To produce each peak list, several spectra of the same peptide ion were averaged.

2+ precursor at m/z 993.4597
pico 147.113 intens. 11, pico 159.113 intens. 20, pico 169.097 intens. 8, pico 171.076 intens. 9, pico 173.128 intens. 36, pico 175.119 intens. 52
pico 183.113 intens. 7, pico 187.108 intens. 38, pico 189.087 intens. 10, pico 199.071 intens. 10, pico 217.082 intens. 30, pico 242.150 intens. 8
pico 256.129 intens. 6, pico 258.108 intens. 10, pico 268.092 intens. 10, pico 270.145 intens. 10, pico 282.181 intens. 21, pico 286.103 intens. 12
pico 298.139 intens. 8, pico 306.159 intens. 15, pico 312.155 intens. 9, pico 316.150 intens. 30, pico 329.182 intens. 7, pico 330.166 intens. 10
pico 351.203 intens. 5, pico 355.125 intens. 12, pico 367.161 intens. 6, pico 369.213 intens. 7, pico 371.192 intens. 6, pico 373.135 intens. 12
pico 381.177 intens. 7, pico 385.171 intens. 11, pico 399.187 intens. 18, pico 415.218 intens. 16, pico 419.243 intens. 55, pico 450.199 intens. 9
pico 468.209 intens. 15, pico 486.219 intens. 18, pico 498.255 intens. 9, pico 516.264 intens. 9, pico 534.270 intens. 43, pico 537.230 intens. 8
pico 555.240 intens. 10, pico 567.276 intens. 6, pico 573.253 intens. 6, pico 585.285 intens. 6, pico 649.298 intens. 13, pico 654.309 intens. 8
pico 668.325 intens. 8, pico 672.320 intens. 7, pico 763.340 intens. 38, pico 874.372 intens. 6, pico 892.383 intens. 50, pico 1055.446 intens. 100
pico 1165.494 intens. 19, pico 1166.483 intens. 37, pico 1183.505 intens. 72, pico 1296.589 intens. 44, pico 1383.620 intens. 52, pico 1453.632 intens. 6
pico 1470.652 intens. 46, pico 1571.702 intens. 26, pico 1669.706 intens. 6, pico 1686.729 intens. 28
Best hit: VSIDTSSLQYENDDLMR
Confidence: 0.99
Next best: none
Elemental formula: C82H132N22O33S; Cleavages seen: 15 of 16; From protein: Formate acetyltransferase 1 (pflB, P09373); Position in protein: 391-407; Organism: Escherichia coli
Ions assigned: {"a2+": 159.113, "b2-H2O+": 169.097, "int TS-H2O": 171.076, "y1+": 175.119, "b2+": 187.108, "int TS": 189.087, "int DT-H2O": 199.071, "int DT": 217.082, "int LQ": 242.150, "b3-H2O+": 282.181, "int SID-H2O": 298.139, "y2+": 306.159, "int IDT-H2O": 312.155, "int SID": 316.150, "int SLQ": 329.182, "int IDT": 330.166, "b4+": 415.218, "y3+": 419.243, "b5-H2O+": 498.255, "b5+": 516.264, "y4+": 534.270, "b6-H2O+": 585.285, "y5+": 649.298, "b7-H2O+": 672.320, "y6+": 763.340, "y7-H2O+": 874.372, "y7+": 892.383, "y8+": 1055.446, "y9-H2O+": 1165.494, "y9-NH3+": 1166.483, "y9+": 1183.505, "y10+": 1296.589, "y11+": 1383.620, "y12-NH3+": 1453.632, "y12+": 1470.652, "y13+": 1571.702, "y14-NH3+": 1669.706, "y14+": 1686.729}

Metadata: The biological material was derived from Escherichia coli. Peptide fragmentation: HCD.